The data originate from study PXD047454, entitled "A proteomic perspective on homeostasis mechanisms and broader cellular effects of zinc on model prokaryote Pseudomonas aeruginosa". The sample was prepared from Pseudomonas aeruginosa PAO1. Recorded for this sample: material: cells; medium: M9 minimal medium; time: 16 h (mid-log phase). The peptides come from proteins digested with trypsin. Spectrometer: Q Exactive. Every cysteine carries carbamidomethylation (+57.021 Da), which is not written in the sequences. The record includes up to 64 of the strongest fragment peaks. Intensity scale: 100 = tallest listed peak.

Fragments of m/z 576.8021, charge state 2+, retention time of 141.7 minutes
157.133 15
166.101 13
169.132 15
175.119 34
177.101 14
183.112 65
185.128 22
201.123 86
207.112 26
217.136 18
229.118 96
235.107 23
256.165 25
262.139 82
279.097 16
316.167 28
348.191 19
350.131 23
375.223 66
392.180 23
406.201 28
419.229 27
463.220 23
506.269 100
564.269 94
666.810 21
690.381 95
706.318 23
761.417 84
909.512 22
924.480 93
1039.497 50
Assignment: LDYALAMLDK (prob. 99%)
Chemical formula: C52H85N11O16S; Mass error: +0.0 ppm; Share of listed intensity explained: 75%; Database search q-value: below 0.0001
Interpreted peaks: AL-CO internal at 157.133; AL internal at 185.128; a2 at 201.123; YA-CO internal at 207.112; b2 at 229.118; YA internal at 235.107; ALA internal at 256.165; y2 at 262.139; DY internal at 279.097; LAM internal at 316.167; YAL internal at 348.191; DYA internal at 350.131; y3 at 375.223; b3 at 392.180; YALA internal at 419.229; b4 at 463.220; y4 at 506.269; y6 at 690.381; y7 at 761.417; y8 at 924.480; y9 at 1039.497